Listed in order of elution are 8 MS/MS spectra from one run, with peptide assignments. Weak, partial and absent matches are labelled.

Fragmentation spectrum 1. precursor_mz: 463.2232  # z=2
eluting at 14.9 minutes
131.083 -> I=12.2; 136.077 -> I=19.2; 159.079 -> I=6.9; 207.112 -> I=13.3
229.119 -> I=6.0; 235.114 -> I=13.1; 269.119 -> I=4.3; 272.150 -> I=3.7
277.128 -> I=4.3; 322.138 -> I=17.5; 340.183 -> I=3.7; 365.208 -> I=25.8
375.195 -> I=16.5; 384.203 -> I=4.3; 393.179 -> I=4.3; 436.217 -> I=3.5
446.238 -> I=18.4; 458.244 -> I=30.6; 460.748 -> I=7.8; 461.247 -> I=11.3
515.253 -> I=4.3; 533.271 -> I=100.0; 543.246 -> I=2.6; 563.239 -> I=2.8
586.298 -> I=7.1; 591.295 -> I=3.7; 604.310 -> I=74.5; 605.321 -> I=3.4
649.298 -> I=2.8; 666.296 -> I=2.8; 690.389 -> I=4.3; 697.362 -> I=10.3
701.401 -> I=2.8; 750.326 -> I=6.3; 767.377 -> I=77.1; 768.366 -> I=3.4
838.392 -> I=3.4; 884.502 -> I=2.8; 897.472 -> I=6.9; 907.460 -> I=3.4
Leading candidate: SAYASAAER
Match confidence: very strong, 99%
Neutral mass: 924.432 Da
Explained peaks: 533.271 -> y5 | 767.377 -> y7 | 604.310 -> y6 | 136.077 -> imm. Y | 446.238 -> y4 | 322.138 -> b3 | 375.195 -> y3 | 131.083 -> a2 | 586.298 -> y6-H2O | 159.079 -> b2 | 393.179 -> b4 | 515.253 -> y5-H2O | 838.392 -> y8

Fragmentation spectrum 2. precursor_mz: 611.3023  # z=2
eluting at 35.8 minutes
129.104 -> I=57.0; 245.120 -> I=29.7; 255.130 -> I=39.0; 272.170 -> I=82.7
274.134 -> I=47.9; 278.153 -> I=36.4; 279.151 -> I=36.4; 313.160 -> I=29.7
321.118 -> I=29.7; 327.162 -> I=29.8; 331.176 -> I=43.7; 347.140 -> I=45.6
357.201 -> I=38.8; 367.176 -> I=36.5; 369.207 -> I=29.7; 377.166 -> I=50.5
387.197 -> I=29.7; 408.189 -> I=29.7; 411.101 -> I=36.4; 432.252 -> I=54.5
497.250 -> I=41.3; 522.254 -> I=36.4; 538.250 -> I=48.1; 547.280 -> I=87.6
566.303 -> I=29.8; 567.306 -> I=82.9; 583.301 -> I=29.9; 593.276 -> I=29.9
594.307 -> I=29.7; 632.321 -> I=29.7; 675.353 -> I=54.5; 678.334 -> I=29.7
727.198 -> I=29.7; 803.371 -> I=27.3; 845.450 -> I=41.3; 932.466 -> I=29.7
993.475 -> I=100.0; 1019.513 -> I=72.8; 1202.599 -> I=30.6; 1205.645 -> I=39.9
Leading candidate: TTSSGLQDVGTR
Match confidence: strong, 90%
Neutral mass: 1220.590 Da
Explained peaks: 547.280 -> b6 | 1019.513 -> y10 | 432.252 -> y4 | 675.353 -> y6 | 377.166 -> b4 | 845.450 -> y8 | 932.466 -> y9

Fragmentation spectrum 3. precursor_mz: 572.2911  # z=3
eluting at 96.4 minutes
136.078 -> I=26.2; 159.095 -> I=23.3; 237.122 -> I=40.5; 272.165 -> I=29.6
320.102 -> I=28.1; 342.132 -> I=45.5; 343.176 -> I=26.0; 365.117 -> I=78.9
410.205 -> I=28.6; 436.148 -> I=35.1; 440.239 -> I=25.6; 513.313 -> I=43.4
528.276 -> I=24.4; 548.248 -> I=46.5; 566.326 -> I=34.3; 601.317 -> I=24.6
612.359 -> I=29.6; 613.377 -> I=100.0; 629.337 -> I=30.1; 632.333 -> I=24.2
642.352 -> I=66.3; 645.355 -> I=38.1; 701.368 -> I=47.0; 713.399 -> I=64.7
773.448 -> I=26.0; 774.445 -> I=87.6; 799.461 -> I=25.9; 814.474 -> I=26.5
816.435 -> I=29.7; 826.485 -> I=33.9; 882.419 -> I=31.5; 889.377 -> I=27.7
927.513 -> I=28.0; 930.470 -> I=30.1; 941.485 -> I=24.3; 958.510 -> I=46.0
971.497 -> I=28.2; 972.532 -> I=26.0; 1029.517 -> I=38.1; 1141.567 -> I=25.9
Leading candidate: YQQQPEDLAEQLPR
Match confidence: strong, 90%
Neutral mass: 1713.851 Da
Explained peaks: 642.352 -> y5 | 713.399 -> y6 | 548.248 -> b4 | 342.132 -> PED internal | 513.313 -> y4 | 826.485 -> y7 | 889.377 -> b7 | 136.078 -> imm. Y

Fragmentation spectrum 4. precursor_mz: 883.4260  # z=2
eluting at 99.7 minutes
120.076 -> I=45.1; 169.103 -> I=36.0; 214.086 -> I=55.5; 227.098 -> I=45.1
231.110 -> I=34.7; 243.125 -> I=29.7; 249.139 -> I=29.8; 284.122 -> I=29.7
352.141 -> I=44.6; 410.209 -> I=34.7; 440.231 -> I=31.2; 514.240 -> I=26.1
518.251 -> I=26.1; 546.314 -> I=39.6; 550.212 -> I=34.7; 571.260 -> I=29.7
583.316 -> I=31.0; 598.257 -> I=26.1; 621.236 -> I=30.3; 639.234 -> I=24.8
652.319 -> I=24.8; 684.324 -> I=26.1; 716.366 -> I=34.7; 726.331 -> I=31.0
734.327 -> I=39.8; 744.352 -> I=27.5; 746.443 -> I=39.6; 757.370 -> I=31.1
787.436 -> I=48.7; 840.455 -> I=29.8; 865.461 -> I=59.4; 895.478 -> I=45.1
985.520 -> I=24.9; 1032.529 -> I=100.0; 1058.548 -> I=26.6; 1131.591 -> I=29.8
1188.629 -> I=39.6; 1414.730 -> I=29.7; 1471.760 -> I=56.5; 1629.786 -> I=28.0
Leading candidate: FM(+15.99)GPEGVGNDSISQIAK
Match confidence: strong, 90%
Neutral mass: 1764.837 Da
Explained peaks: 1032.529 -> y10 | 1471.760 -> y15 | 734.327 -> b7 | 546.314 -> y5 | 746.443 -> y7 | 1188.629 -> y12 | 1131.591 -> y11 | 1414.730 -> y14

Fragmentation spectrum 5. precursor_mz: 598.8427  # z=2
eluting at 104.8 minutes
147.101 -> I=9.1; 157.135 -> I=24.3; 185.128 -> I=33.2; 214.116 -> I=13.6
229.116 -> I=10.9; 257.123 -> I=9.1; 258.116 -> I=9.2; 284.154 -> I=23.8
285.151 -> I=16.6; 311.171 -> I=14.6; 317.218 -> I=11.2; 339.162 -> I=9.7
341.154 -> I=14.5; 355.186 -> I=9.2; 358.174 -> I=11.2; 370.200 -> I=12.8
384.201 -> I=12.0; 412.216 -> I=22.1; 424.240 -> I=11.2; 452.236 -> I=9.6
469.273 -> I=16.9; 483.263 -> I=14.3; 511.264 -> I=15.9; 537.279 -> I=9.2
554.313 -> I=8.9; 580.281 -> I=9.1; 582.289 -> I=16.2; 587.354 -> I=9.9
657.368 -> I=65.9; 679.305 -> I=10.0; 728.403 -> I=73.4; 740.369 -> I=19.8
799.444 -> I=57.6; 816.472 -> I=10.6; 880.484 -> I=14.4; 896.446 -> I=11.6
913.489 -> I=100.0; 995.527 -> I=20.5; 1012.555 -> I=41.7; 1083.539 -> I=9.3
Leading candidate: ALVNAAGPWVAK
Match confidence: very strong, 99%
Neutral mass: 1195.671 Da
Explained peaks: 913.489 -> y9 | 728.403 -> y7 | 657.368 -> y6 | 799.444 -> y8 | 1012.555 -> y10 | 185.128 -> b2 | 157.135 -> a2 | 995.527 -> y10-NH3 | 469.273 -> b5 | 317.218 -> y3 | 257.123 -> NAA internal

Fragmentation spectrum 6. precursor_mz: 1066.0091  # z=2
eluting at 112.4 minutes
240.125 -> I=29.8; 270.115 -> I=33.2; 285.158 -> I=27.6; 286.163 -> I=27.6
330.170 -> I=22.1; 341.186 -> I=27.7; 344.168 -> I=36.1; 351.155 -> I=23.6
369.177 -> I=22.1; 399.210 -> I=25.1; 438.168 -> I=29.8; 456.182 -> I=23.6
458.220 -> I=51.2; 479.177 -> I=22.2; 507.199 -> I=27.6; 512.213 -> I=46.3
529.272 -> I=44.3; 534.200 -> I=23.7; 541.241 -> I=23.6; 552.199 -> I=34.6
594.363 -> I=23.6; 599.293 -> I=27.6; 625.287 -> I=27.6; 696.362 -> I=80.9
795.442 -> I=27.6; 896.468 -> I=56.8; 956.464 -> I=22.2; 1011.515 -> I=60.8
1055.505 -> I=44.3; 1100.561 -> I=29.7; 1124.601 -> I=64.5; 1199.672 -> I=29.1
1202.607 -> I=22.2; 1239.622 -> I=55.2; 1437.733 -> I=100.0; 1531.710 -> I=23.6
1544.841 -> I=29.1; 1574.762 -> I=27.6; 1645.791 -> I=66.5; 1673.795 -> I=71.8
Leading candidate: GRNNVAGGTEVFEEAAAPAAEA
Match confidence: strong, 90%
Neutral mass: 2130.004 Da
Explained peaks: 1673.795 -> b17 | 1645.791 -> a17 | 458.220 -> y5 | 529.272 -> y6 | 1055.505 -> b11 | 1531.710 -> b15 | 956.464 -> b10 | 1202.607 -> b12

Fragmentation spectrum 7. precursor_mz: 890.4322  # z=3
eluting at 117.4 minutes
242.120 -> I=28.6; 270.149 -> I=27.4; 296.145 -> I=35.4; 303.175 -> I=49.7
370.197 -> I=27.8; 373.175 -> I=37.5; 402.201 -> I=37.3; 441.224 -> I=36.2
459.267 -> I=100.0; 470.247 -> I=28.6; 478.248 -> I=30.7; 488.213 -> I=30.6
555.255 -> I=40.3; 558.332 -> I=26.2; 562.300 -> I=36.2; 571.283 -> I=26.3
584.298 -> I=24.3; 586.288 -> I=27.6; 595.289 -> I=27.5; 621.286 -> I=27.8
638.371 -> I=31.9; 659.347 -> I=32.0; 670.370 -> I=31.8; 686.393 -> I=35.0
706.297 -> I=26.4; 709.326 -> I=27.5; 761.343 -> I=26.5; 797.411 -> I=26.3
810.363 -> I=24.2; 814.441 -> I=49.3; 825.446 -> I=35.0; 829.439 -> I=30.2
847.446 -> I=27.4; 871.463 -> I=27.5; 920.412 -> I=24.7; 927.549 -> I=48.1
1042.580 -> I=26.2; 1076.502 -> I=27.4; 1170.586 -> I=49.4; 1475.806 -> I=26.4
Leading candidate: ASEDLNNYTQAYEKDLQQVGVQR
Match confidence: moderate, 65%
Could also be: ASEDLSKYNQAYEQDLQQVGVQR (very weak, 25%)
Neutral mass: 2668.275 Da
Explained peaks, taking the likeliest candidate: 459.267 -> y4 | 303.175 -> y2 | 814.441 -> y7 | 927.549 -> y8 | 686.393 -> y6 | 797.411 -> y7-NH3 | 558.332 -> y5 | 1042.580 -> y9

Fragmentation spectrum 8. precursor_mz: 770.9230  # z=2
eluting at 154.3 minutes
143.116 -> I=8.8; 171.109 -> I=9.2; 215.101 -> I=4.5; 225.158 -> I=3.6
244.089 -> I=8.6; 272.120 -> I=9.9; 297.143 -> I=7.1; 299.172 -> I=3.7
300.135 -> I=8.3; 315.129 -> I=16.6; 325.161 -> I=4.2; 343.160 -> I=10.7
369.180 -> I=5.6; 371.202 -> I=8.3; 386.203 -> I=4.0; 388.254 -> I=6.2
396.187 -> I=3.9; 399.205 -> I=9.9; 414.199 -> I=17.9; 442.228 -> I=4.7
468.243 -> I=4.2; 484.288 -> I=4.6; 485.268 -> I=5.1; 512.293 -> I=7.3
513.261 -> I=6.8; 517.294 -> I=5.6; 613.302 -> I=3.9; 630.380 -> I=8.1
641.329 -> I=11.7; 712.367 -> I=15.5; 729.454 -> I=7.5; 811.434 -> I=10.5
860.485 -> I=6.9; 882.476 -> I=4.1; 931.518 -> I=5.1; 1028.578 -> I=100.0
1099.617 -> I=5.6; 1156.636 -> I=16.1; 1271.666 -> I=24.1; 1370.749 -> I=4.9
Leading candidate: AVVDGAPAMVLEAVAK
Match confidence: very strong, 99%
Neutral mass: 1539.831 Da
Explained peaks: 1028.578 -> y10 | 1271.666 -> y13 | 1156.636 -> y12 | 641.329 -> PAMVLE internal | 343.160 -> VDGA internal | 399.205 -> PAMV internal | 143.116 -> a2 | 300.135 -> PAM internal | 630.380 -> y6 | 729.454 -> y7 | 860.485 -> y8 | 513.261 -> b6 | 388.254 -> y4 | 517.294 -> y5 | 1099.617 -> y11 | 931.518 -> y9 | 485.268 -> a6 | 1370.749 -> y14 | 442.228 -> b5 | 215.101 -> VD internal

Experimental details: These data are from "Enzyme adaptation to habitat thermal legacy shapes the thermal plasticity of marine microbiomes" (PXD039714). Experimental condition: organism: marine sediment microbial community; material: marine sediment proteome. The protease here was trypsin. Spectrometer: TripleTOF 5600.